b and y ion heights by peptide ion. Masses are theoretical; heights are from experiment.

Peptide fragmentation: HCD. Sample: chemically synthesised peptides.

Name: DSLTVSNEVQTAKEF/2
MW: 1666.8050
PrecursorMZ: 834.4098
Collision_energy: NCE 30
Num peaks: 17
166.086 440 y1+
203.066 186 b2+
316.150 339 b3+
417.198 474 b4+
423.224 694 y3+
494.261 271 y4+
595.309 440 y5+
687.349 135 b13++
723.367 254 y6+
751.870 152 b14++
846.384 152 b8+
951.478 186 y8+
1065.521 203 y9+
1152.553 999 y10+
1251.622 372 y11+
1352.669 339 y12+
1373.691 135 b13+

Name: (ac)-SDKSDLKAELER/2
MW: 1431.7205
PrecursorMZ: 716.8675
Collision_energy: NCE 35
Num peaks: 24
175.119 470 y1+
304.162 80 y2+
373.172 60 b3+
373.214 40 y6++
417.246 310 y3+
429.756 40 y7++
460.204 130 b4+
487.269 30 y8++
530.785 100 y9++
546.288 190 y4+
575.231 270 b5+
594.833 330 y10++
617.325 719 y5+
652.346 80 y11++
688.315 60 b6+
745.420 599 y6+
816.410 30 b7+
858.504 609 y7+
887.447 20 b8+
973.531 519 y8+
1016.490 20 b9+
1060.563 999 y9+
1129.573 20 b10+
1188.658 50 y10+

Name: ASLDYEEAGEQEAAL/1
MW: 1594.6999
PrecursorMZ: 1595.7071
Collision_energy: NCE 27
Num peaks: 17
387.187 50 b4+
531.277 130 y5+
550.251 120 b5+
679.293 310 b6+
717.341 100 y7+
788.378 330 y8+
808.336 579 b7+
879.373 779 b8+
917.421 250 y9+
936.395 430 b9+
1046.464 90 y10+
1065.437 859 b10+
1193.496 749 b11+
1209.527 50 y11+
1322.538 999 b12+
1393.575 899 b13+
1464.613 649 b14+

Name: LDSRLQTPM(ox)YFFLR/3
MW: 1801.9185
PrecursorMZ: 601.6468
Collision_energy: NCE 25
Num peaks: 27
175.119 40 y1+
229.118 130 b2+
288.203 30 y2+
291.674 20 y4++
357.201 90 b6++
373.205 20 y5++
407.725 100 b7++
435.271 150 y3+
456.251 50 b8++
472.251 40 b4+
495.249 999 y7++
529.769 100 b9++
545.773 100 y8++
582.340 240 y4+
585.336 30 b5+
611.300 40 b10++
684.834 10 b11++
713.394 190 b6+
744.395 10 y11++
745.403 380 y5+
787.911 310 y12++
814.442 430 b7+
845.424 280 y13++
892.439 100 y6+
989.491 270 y7+
1058.530 40 b9+
1090.539 40 y8+

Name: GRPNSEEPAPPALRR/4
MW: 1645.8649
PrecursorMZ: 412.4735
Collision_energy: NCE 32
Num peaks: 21
175.119 110 y1+
214.130 80 b2+
237.154 20 y6+++
256.632 30 b5++
293.184 120 y8+++
306.701 200 y5++
321.154 20 b6++
355.227 999 y6++
385.675 40 b7++
390.746 230 y7++
425.226 130 b4+
439.272 749 y8++
503.793 80 y9++
512.258 160 b5+
515.341 20 y4+
568.315 10 y10++
612.394 130 y5+
641.300 270 b6+
709.447 60 y6+
770.343 100 b7+
780.484 20 y7+

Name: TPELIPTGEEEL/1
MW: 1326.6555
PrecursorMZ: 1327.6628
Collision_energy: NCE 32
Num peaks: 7
199.108 310 b2+
328.150 639 b3+
441.234 999 b4+
554.318 160 b5+
677.299 50 y6+
774.352 949 y7+
887.436 80 y8+